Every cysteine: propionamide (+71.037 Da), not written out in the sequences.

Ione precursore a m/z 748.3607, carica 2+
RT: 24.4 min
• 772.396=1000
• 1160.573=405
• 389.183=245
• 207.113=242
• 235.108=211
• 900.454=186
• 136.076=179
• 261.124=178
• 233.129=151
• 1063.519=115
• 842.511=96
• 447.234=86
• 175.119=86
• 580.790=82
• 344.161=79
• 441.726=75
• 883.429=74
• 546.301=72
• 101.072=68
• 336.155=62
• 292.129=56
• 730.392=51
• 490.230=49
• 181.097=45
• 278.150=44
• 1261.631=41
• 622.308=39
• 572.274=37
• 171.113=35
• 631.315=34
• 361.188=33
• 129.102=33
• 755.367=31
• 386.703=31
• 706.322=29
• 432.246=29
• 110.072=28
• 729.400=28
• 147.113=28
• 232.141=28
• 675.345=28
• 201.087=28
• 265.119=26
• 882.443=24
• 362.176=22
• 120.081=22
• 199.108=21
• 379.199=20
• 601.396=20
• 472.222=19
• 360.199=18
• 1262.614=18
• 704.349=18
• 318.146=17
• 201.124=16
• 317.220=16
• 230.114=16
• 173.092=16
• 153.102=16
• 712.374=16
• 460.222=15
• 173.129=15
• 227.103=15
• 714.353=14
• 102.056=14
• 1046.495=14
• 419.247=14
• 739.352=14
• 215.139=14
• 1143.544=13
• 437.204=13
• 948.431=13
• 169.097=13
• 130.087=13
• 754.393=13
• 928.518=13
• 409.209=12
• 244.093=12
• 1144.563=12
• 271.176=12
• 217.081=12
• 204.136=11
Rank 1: AYTPYQPEVSQGR [confident, 99%]
Chemical formula: C66H98N18O22 | Calculated monoisotopic mass: 1494.7103 Da | Backbone bonds with an ion: 11 of 12 | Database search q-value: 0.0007 | Observed mass: 1494.707 Da | Cleavage: one end was not made by the enzyme
Peak annotations: {"y7": 772.396, "y10": 1160.573, "int PYQ": 389.183, "a2": 207.113, "b2": 235.108, "y8": 900.454, "Y immonium": 136.076, "int PY": 261.124, "int PY-28": 233.129, "y9": 1063.519, "y4": 447.234, "y1": 175.119, "y10^2+": 580.790, "y8-18^2+": 441.726, "y8-17": 883.429, "y5": 546.301, "Q immonium": 101.072, "b3": 336.155, "int YQ": 292.129, "int TPYQ": 490.230, "int TP-18": 181.097, "y11": 1261.631, "y11-18^2+": 622.308, "y10-17^2+": 572.274, "int TP-28": 171.113, "y11^2+": 631.315, "y7-17": 755.367, "y7^2+": 386.703, "b6-18": 706.322, "y2": 232.141, "y6": 675.345, "int YT": 265.119, "y8-18": 882.443, "int TP": 199.108, "y3": 360.199, "b3-18": 318.146, "int PE": 227.103, "E immonium": 102.056, "y9-17": 1046.495, "p-18^2+": 739.352, "y10-17": 1143.544, "y7-18": 754.393}

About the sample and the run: Proteins were subjected to digestion with trypsin. Instrument = Q Exactive.